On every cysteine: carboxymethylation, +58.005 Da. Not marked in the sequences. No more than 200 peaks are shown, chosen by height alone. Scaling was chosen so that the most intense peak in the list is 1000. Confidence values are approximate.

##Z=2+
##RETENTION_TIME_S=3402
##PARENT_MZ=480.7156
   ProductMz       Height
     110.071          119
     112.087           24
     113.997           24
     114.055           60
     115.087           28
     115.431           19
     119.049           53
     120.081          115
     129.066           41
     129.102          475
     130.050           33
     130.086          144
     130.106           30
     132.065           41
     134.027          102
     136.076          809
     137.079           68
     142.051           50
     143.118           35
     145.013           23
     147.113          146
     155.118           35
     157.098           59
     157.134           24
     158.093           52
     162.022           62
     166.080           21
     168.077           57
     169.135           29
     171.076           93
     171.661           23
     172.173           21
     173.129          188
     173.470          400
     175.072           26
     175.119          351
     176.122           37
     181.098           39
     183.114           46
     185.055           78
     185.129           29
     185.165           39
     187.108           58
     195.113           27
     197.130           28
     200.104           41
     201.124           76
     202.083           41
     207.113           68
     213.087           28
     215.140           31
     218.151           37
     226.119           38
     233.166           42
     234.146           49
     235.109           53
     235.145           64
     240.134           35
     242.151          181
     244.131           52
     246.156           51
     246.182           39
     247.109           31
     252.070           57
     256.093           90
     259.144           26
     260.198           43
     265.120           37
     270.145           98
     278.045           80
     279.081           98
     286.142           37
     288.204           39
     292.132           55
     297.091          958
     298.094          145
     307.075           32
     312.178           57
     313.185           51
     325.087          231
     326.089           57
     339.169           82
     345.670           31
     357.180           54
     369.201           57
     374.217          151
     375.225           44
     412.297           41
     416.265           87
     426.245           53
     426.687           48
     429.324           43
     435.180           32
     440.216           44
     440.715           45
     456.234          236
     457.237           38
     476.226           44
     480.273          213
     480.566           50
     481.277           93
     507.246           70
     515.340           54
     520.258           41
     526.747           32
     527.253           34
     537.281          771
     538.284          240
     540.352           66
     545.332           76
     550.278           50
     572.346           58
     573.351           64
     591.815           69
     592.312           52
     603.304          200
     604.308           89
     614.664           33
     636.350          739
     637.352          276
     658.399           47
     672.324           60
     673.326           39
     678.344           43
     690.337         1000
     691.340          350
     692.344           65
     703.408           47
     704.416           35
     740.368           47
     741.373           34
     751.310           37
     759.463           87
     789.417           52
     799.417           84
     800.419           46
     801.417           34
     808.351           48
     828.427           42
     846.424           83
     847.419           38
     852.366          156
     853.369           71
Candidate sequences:
* CYVYQAR (0.99)
Error: -0.5 ppm; Share of listed intensity explained: 37%; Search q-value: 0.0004; Protein: Myoferlin (MYOF, Q9NZM1); Protein positions: 1143-1149; Order not shown by the fragments: none
Peak annotations: immonium R-17 = 112.087, a1 = 134.027, immonium Y = 136.076, immonium Y M+1 = 137.079, y1-17 = 158.093, y1 = 175.119, y1 M+1 = 176.122, y2 = 246.156, a2 = 297.091, a2 M+1 = 298.094, b2-18 = 307.075, b2 = 325.087, b2 M+1 = 326.089, y3 = 374.217, y4-17 = 520.258, y4 = 537.281, y4 M+1 = 538.284, y5 = 636.350, y5 M+1 = 637.352, y6 = 799.417, y6 M+1 = 800.419, y6 M+2 = 801.417

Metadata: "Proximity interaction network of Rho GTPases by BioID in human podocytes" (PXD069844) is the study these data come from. Source species: Homo sapiens. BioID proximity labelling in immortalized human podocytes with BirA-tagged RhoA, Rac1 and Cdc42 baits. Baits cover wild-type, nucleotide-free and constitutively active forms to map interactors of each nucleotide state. Sample details: material: immortalized podocytes, streptavidin pulldown; treatment: BioID bait Cdc42; genotype: wild type. Digestion was done with trypsin. Instrument for these spectra: Orbitrap Fusion.